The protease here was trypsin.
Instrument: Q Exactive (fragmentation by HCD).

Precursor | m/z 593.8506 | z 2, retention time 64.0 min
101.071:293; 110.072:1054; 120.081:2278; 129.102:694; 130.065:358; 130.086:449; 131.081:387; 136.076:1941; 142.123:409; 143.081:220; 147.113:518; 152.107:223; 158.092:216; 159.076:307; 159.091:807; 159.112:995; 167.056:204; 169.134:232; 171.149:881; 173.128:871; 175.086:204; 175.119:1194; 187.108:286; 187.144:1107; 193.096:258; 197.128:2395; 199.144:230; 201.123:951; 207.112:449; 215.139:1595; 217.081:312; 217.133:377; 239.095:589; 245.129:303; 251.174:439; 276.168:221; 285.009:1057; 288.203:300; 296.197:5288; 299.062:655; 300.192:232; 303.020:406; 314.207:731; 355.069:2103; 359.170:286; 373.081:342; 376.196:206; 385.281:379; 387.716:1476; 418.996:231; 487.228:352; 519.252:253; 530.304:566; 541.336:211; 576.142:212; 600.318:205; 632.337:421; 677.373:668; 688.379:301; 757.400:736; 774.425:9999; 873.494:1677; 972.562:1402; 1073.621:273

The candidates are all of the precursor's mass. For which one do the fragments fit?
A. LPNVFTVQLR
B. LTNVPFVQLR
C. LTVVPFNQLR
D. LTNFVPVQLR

C, sequence LTVVPFNQLR.

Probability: 99%
Peak annotations:
101.071 → immonium Q
120.081 → immonium F
158.092 → y1-NH3
171.149 → internal-VV-CO
173.128 → internal-TV-CO
175.119 → y1
187.144 → a2
197.128 → b2-H2O
199.144 → internal-VV
201.123 → internal-TV
215.139 → b2
217.133 → internal-PF-CO
245.129 → internal-PF
288.203 → y2
296.197 → b3-H2O
300.192 → internal-TVV
314.207 → b3
359.170 → internal-PFN
387.716 → y6^2
487.228 → internal-PFNQ
530.304 → y4
600.318 → internal-PFNQL
677.373 → y5
757.400 → y6-NH3
774.425 → y6
873.494 → y7
972.562 → y8